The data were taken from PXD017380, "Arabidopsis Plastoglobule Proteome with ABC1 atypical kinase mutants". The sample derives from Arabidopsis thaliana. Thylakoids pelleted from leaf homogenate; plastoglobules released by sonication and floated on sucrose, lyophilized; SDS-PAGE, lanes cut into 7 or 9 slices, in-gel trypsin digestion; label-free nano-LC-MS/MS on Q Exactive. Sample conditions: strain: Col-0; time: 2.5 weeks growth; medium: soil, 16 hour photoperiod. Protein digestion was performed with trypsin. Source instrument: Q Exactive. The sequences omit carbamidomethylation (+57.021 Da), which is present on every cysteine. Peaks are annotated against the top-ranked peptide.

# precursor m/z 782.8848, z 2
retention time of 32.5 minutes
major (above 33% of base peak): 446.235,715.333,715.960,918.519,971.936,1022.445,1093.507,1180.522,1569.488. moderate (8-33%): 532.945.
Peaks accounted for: y4 (446.235); y7 (715.333); y10 (1022.445); y11 (1093.507); y12 (1180.522)
Match: SLAISAGSYPGDPSSR, 90%
Modified residues: none
Chemical formula: C66H105N19O25
Calculated monoisotopic mass: 1563.7529 Da
Error: +1.4 ppm